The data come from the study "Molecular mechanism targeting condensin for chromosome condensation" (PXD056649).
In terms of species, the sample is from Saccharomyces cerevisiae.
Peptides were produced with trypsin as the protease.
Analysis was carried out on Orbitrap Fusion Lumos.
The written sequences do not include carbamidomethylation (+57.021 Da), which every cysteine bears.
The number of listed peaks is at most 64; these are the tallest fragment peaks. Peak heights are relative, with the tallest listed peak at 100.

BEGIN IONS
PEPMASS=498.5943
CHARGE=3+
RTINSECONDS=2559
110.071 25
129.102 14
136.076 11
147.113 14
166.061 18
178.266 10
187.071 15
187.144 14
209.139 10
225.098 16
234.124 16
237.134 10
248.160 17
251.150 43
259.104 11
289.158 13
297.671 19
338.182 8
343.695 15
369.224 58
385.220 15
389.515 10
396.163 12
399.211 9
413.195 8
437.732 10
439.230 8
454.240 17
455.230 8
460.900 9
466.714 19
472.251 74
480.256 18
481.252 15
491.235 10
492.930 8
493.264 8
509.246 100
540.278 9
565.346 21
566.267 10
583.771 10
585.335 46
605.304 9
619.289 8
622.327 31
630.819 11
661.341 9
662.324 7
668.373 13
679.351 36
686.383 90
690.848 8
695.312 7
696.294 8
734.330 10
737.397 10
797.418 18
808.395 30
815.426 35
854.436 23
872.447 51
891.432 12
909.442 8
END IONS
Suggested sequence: IHSGNLGETISHTK [high]
Modified residues: none | Monoisotopic mass: 1492.7634 Da | Precursor error: -1.6 ppm | Share of listed intensity explained: 71% | Bond coverage: 12 of 13 | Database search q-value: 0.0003 | Protein match: Regulatory protein ADR1 (ADR1, P07248) | Position in protein: 154-167 | Taxon: Saccharomyces cerevisiae | Precursor neutral mass: 1492.761 Da | Order taken from the database: G4-N5
Labelled peaks: 110.071 H immonium, 129.102 y1-H2O, 147.113 y1, 187.071 internal GE, 225.098 internal HS, 248.160 y2, 251.150 b2, 259.104 internal SGN, 338.182 b3, 343.695 y6^2, 385.220 y3, 396.163 internal HSGN, 399.211 y7-H2O^2, 439.230 internal TISH, 454.240 y4-H2O, 455.230 b9^2, 460.900 y13^3, 472.251 y4, 481.252 a5, 491.235 b5-H2O, 509.246 b5, 585.335 y5, 605.304 b6-NH3, 622.327 b6, 661.341 b7-H2O, 662.324 b7-NH3, 668.373 y6-H2O, 679.351 b7, 686.383 y6, 690.848 y13^2, 797.418 y7-H2O, 808.395 b8, 815.426 y7, 854.436 y8-H2O, 872.447 y8, 891.432 b9-H2O, 909.442 b9